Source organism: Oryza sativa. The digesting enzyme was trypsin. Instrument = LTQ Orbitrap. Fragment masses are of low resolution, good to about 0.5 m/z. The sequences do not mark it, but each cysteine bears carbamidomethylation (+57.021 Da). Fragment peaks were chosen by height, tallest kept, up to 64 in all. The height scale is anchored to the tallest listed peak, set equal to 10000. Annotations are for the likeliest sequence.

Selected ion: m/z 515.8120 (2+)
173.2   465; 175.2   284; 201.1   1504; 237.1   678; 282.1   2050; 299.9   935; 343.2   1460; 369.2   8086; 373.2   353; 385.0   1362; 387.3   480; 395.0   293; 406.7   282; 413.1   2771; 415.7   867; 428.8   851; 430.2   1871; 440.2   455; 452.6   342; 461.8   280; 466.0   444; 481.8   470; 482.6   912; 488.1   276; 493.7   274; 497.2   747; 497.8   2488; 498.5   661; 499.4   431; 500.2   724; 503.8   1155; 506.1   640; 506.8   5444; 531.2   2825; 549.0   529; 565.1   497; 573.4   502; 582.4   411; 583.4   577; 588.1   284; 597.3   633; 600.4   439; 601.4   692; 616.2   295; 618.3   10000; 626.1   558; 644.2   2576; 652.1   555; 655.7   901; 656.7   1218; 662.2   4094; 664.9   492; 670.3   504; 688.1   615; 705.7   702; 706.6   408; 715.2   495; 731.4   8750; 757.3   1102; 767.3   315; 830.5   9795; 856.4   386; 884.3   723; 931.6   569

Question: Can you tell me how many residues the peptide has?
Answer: Peptide length = 10 residues.

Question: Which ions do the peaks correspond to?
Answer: y6 618.3, y8 830.5, y7 731.4, precursor-18(2+) 506.8, y5 531.2, b4 or y4-17 413.1, b3-18 282.1, y4 430.2, b2 201.1, y3 343.2, y8(2+) 415.7, b5 500.2, b6-18 583.4, y9 931.6, b7-18 670.3, b8-18 767.3

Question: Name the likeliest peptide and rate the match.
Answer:
1. VTVISTSPVK (99%)